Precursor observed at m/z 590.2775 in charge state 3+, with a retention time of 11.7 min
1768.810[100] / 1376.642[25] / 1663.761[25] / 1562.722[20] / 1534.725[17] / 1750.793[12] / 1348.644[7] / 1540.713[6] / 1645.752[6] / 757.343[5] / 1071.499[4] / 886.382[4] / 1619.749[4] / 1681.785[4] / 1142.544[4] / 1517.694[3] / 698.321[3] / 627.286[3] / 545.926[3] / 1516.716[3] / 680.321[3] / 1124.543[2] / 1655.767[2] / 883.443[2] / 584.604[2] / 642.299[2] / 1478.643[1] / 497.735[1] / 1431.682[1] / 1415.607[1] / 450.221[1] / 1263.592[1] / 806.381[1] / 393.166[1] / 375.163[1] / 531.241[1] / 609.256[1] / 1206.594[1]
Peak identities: [(393.166, "y3"), (627.286, "y5"), (698.321, "y6"), (883.443, "y8"), (1540.713, "y13"), (1655.767, "y14"), (757.343, "b6"), (886.382, "b7"), (1071.499, "b9"), (1142.544, "b10"), (1376.642, "b12"), (1562.722, "b13"), (1663.761, "b14"), (375.163, "y3-H2O"), (680.321, "y6-H2O"), (497.735, "y9-H2O²⁺"), (1124.543, "b10-H2O"), (1645.752, "b14-H2O"), (1348.644, "a12"), (1534.725, "a13"), (584.604, "parent-NH3³⁺"), (1768.810, "parent")]
Peptide candidates: {"[+42.0106]-ADERKDEGKAPHWTS": 0.99}
Elemental formula: C75H113N23O27
Share of listed intensity explained: 85%
Bonds covered: 9 of 14
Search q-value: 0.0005
Protein: Microtubule-associated protein 2 (Map2, P15146)
Protein positions: 2-16

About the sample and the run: Organism of origin: Rattus norvegicus. The workflow contained no protease digestion step. Tandem mass spectra were obtained on timsTOF Pro 2.